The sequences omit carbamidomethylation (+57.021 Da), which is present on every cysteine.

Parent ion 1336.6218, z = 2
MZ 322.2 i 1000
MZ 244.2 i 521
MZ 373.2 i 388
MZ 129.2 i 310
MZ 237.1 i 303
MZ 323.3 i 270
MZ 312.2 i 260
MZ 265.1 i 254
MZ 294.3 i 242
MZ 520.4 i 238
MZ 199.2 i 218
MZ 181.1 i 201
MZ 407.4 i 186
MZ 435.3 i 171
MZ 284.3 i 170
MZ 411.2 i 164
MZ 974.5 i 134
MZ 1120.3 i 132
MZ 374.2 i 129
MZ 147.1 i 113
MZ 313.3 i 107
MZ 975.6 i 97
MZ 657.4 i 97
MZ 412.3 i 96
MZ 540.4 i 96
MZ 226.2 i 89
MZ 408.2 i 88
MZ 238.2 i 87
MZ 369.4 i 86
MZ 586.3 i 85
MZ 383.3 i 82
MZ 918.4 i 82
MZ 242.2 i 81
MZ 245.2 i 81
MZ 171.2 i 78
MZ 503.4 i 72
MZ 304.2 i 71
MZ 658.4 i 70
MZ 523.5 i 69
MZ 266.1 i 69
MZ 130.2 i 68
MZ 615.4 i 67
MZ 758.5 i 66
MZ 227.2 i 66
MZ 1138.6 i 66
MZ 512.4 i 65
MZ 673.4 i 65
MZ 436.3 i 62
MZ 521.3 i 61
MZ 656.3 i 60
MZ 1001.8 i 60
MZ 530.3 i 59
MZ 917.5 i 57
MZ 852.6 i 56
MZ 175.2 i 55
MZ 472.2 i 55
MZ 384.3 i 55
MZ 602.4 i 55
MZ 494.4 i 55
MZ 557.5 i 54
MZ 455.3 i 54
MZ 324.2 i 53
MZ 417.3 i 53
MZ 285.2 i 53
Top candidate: TYGLPTIVTNCSNNYGPYHFPEK (toss-up, 60%); or TYGLPTLVTNCSNNYGPYHFPEK (long shot, 30%)
These differ only by I and L, which have the same mass.
Neutral mass: 2671.229 Da
Identified fragments for the leading candidate: {"147.1": "y1", "373.2": "y3", "520.4": "y4", "657.4": "y5", "917.5": "y7", "974.5": "y8", "265.1": "b2", "322.2": "b3", "435.3": "b4", "129.2": "y1-18", "503.4": "y4-17", "304.2": "b3-18", "417.3": "b4-18", "615.4": "b6-18", "237.1": "a2", "294.3": "a3", "374.2": "y3 13C", "436.3": "b4 13C", "521.3": "y4 13C", "975.6": "y8 13C"}

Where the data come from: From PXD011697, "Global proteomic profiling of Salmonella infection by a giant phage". Conditions of this sample: organism: Salmonella enterica serovar Typhimurium; material: cells; medium: M9CA medium with glucose. The digestion used trypsin. The instrument used was Orbitrap Fusion Lumos. Fragment m/z values are accurate only to about 0.5.